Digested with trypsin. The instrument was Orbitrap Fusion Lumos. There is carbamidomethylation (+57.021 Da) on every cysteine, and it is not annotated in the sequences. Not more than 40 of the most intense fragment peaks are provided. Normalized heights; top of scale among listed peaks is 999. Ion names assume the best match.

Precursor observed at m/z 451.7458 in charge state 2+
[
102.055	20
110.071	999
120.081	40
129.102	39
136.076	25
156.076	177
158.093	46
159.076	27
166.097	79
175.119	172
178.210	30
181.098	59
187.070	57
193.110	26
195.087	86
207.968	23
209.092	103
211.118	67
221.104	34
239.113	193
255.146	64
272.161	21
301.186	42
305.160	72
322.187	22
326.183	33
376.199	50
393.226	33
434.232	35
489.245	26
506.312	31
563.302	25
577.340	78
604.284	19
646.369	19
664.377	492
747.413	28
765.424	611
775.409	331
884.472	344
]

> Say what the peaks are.
y1 (175.12), y2 (322.19), y3 (393.23), y4 (506.31), y5 (577.34), y6 (664.38), y7 (765.42), b2 (239.11), y1-17 (158.09), y2-17 (305.16), y3-17 (376.20), y6-18 (646.37), y7-18 (747.41), b2-18 (221.10), a2 (211.12), internal SA (159.08), internal SAL (272.16), immonium H (110.07), immonium F (120.08)

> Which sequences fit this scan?
1) HTSALAFR (confidence 99%)